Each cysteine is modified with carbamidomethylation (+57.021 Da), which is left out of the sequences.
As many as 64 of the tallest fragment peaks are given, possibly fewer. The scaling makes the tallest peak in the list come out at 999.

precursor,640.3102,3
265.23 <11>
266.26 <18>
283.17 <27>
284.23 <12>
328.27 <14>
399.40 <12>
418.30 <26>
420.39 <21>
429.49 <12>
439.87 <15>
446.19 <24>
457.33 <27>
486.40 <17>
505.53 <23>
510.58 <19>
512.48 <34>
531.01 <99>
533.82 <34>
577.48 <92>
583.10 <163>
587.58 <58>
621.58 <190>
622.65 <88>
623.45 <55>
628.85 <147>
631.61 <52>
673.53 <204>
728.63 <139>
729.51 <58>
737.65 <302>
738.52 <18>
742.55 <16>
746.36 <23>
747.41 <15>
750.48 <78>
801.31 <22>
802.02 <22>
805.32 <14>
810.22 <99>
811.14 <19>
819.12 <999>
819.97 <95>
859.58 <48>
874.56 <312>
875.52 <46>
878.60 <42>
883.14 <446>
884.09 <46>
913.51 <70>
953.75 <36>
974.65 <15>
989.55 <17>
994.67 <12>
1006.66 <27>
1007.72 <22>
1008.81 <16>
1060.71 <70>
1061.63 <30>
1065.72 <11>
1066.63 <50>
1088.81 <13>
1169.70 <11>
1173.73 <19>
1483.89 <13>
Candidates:
#1 GPQYQTAIFYTNDHQK(+8) [0.99]
PTMs: a heavy SILAC label on K16
Theoretical neutral mass: 1917.9101 Da
Mass error: -0.7 ppm
Bond coverage: 8 of 15
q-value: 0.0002
Measured neutral mass: 1917.909 Da
Assignments: y13(2+) or b14(2+) (819.12) | y14(2+) or b15(2+) (883.14) | y12(2+) (737.65) | y11(2+) (673.53) | y15(3+) (621.58) | y14-18(3+) (583.10) | y12-18(2+) or b7-18 (728.63) | y8(2+) (531.01) | b14-18(2+) or y13-18(2+) (810.22) | y8 (1060.71) | y7 (913.51) | y9(2+) (587.58) | b8 (859.58) | y8 isotope (1061.63) | y7(2+) (457.33) | b9 (1006.66) | a4 (418.30) | b4 (446.19) | b7 (746.36) | y3 (420.39) | y9 (1173.73) | b10 (1169.70)

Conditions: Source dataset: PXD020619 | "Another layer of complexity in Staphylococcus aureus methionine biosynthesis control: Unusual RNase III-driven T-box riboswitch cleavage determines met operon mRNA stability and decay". Sample organism: Staphylococcus aureus subsp. aureus str. Newman. The sample: strain: Newman; material: cells; medium: chemically defined medium without methionine; treatment: methionine addition after methionine deprivation; dose: 10 mM methionine. Peptides were produced with trypsin as the protease. Fragment m/z values are accurate only to about 0.5.